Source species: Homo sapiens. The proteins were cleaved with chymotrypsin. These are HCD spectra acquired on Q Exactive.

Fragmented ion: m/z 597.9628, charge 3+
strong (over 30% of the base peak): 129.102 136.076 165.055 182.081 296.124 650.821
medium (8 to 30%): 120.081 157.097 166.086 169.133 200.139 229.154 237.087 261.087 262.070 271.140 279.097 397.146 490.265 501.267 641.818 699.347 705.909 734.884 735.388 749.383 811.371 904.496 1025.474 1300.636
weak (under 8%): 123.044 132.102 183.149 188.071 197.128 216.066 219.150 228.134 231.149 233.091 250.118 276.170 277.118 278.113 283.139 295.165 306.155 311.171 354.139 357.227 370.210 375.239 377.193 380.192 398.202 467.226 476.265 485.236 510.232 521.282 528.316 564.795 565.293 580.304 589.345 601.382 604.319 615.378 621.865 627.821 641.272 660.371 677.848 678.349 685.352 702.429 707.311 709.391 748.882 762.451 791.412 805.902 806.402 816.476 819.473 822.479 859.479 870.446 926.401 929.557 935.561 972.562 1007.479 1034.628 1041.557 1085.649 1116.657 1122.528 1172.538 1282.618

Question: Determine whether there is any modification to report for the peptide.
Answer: No, none.

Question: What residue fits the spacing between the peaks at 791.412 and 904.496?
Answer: The gap is 113.084, which matches leucine or isoleucine (L/I), residue mass 113.084.

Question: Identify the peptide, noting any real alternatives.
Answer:
#1 KFVDGLMIHSGDPVNY 99%

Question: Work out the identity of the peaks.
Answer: 120.08 is F immonium, 136.08 is Y immonium, 169.13 is internal PV-CO, 182.08 is y1, 197.13 is internal PV, 276.17 is b2, 278.11 is y2-H2O, 279.10 is y2-NH3, 296.12 is y2, 311.17 is internal PVN, 357.23 is b3-H2O, 375.24 is b3, 397.15 is internal HSGD, 490.27 is b4, 521.28 is b9(2+), 564.80 is b10(2+), 565.29 is b10(2+)+i, 641.82 is b12-H2O(2+), 650.82 is b12(2+), 660.37 is b6, 699.35 is b13(2+), 748.88 is b14(2+), 749.38 is b14(2+)+i, 791.41 is b7, 805.90 is b15(2+), 806.40 is b15(2+)+i, 904.50 is b8, 1041.56 is b9, 1282.62 is b12-H2O, 1300.64 is b12

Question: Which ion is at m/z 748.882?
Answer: Assignment for m/z 748.882: b14(2+), i.e. the first 14 residues (KFVDGLMIHSGDPV), charge 2+.

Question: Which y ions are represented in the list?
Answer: y1 and y2.

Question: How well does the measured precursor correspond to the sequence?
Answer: The calculated m/z comes out at 597.9627, for an error of +0.2 ppm.